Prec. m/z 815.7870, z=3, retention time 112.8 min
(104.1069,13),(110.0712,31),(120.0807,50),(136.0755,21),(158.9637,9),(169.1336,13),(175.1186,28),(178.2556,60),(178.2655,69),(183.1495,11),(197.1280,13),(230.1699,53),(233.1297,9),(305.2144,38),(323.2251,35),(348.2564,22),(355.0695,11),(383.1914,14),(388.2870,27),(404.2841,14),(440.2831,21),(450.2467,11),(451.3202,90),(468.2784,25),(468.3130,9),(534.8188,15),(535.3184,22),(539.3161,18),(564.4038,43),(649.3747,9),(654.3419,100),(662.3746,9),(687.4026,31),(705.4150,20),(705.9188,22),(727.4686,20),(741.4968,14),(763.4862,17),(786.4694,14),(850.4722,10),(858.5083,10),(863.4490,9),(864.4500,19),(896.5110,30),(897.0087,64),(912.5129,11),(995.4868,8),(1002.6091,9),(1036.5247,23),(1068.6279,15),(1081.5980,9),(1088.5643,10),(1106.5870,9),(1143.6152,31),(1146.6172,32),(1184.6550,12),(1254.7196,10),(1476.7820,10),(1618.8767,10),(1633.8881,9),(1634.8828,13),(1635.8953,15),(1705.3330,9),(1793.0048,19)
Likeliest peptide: (tmtpro)-YADPVADLLDK(tmtpro)WGAFR [almost certain, 99%]
Modified residues: a TMTpro tag on the N-terminus and a TMTpro tag on K11 | Elemental formula: C102[13C]14H175N23[15N]4O30 | Error: +1.7 ppm | Matched intensity: 37% | Cleavages seen: 8 of 15 | Protein: Carboxy-terminal domain RNA polymerase II polypeptide A small phosphatase 1 (Ctdsp1, P58466) | Position in protein: 158-173 | Protein's organism: Mus musculus | Observed mass: 2444.339 Da | Residues whose order the peaks leave open: P4-V5, A6-D7, L8-D10, K11-W12, G13-F15
Ions assigned:
- y1, 175.12
- y4, 450.25
- y6, 1068.63
- y6 2+, 534.82
- y9 2+, 705.42
- y13 2+, 896.51
- b1, 468.28
- b2, 539.32
- b3, 654.34
- b5, 850.47
- b7, 1036.52
- b11-NH3, 1793.00
- b11-NH3 2+, 897.01
- a1, 440.28
- int(ADPV), 383.19
- F immonium, 120.08
- Y immonium, 136.08
- tag ion, 305.21
- y9 2+ iso1, 705.92

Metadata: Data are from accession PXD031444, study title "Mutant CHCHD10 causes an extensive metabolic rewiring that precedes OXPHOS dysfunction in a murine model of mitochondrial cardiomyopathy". Source species: Mus musculus. Recorded for this sample: material: heart. Digestion of the proteins employed trypsin. Instrument: Orbitrap Fusion Lumos, HCD.